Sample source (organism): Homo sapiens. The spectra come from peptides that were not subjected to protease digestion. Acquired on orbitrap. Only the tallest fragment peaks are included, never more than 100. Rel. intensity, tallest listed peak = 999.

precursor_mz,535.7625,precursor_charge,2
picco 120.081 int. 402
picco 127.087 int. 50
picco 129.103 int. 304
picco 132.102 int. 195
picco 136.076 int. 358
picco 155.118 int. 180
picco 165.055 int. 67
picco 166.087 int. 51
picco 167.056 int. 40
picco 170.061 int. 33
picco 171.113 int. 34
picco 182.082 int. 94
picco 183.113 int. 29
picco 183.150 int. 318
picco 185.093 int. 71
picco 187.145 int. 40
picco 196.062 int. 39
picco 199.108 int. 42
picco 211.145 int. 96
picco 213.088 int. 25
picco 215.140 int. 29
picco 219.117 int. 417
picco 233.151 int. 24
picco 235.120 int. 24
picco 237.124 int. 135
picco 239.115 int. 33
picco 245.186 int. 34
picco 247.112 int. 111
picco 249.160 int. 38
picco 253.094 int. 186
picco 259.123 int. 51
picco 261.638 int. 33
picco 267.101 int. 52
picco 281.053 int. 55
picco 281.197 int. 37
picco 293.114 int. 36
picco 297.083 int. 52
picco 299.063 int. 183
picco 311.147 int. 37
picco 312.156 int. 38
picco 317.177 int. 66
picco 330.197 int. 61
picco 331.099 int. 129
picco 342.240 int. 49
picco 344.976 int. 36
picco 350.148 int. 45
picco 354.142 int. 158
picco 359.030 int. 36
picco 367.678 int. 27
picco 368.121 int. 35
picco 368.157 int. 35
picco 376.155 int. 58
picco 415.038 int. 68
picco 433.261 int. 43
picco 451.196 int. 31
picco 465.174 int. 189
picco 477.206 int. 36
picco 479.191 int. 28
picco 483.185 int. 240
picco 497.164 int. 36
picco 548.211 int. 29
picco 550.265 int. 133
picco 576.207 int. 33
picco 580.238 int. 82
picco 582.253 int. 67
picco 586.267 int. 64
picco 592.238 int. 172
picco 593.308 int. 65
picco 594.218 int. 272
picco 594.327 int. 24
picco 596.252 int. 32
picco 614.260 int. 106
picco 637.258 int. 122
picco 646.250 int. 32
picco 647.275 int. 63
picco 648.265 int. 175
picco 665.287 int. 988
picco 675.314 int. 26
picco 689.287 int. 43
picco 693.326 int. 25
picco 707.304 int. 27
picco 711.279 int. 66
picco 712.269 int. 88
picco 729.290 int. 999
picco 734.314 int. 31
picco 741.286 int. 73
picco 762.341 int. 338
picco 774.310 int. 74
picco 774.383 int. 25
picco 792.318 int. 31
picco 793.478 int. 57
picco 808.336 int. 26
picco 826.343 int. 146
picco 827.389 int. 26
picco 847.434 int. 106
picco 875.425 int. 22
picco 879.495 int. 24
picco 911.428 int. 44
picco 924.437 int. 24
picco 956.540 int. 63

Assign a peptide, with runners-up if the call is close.
M(+15.99)VETHDPIL (prob. 0.99)

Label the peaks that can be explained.
y_1+ at 132.10, y_2+ at 245.19, y_3+ at 342.24, y_5+ at 594.33, b_2+ at 247.11, b_3+ at 376.16, b_4+ at 477.21, b_5+ at 614.26, b_6+ at 729.29, b_7+ at 826.34, b_2-CH4SO+ at 183.11, b_3-CH4SO+ at 312.16, b_5-CH4SO+ at 550.27, b_5-H2O+ at 596.25, b_6-CH4SO+ at 665.29, b_6-H2O+ at 711.28, b_7-CH4SO+ at 762.34, b_7-H2O+ at 808.34, b_8-CH4SO+ at 875.43, a_2+ at 219.12, a_5+ at 586.27, int. HDP at 350.15, int. THD at 354.14, int. ETH at 368.16, int. THDP at 451.20, int. ETHD at 483.19

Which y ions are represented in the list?
y1, y2, y3 and y5.

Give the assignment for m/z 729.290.
m/z 729.290 is due to b_6+, that is, the first 6 residues (MVETHD), charge 1+.

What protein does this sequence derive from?
TP53-binding protein 1 (TP53BP1, Q12888), residues 960 to 968.